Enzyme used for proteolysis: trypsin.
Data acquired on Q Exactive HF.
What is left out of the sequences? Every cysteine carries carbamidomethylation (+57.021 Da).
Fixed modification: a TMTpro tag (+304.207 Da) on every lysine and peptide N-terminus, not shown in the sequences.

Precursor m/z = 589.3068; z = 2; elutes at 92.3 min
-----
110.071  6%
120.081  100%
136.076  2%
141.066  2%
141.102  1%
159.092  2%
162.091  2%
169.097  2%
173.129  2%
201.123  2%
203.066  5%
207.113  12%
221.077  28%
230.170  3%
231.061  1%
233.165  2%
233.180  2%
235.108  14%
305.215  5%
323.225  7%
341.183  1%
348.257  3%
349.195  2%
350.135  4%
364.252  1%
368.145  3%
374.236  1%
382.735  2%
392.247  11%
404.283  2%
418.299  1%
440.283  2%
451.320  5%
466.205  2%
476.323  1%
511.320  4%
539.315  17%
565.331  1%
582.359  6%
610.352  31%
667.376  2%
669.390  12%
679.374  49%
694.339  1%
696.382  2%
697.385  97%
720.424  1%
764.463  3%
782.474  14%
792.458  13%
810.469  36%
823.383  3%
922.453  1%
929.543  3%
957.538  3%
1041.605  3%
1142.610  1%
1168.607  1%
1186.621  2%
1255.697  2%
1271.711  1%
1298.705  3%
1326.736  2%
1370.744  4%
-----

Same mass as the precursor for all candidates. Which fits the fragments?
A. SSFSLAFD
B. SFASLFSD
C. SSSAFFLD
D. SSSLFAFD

B
For the b and y ions, the match counts are 1 for A, 8 for B, 1 for C and 1 for D.

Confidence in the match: 0.99
Marked peaks: 120.081 = imm F | 697.385 = b(4) | 679.374 = b(4)-H2O | 810.469 = b(5) | 610.352 = b(3) | 221.077 = y(2) | 539.315 = b(2) | 782.474 = a(5) | 235.108 = int(FS) | 792.458 = b(5)-H2O | 207.113 = int(FS-CO) | 669.390 = a(4) | 392.247 = b(1) | 582.359 = a(3) | 203.066 = y(2)-H2O | 305.215 = tag ion | 350.135 = y(3)-H2O | 511.320 = a(2) | 368.145 = y(3) | 929.543 = a(6) | 957.538 = b(6) | 173.129 = int(SL-CO) | 201.123 = int(SL) | 364.252 = a(1)